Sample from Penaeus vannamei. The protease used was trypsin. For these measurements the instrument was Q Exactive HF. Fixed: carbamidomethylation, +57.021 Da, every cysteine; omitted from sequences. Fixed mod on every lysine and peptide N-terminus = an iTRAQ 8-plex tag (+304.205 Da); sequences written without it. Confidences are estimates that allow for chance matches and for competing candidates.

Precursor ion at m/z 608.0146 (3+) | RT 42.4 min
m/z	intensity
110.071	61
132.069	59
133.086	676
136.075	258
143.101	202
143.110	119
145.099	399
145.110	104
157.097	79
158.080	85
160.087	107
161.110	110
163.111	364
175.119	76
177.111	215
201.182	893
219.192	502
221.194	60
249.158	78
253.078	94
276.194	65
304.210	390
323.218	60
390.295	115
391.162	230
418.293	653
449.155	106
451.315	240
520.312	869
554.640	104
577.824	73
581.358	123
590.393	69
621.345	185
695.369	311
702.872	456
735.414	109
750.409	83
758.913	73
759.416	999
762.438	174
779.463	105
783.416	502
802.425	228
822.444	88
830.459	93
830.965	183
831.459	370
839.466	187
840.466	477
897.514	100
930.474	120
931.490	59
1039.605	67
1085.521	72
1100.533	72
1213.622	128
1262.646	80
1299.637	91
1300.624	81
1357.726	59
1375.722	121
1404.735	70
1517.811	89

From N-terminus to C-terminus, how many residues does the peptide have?
10 residues long.

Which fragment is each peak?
{"immonium Y": 136.075, "y2^2": 304.210, "a1": 390.295, "b1": 418.293, "y1": 451.315, "y6^2": 520.312, "y7^2": 577.824, "b2": 581.358, "y2-NH3": 590.393, "y8^2": 621.345, "y9^2": 702.872, "y4-NH3": 762.438, "y4": 779.463, "b4": 783.416, "b5": 930.474, "y6": 1039.605, "y9": 1404.735}

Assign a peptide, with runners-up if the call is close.
LYSDFLGDRK
ID confidence: very strong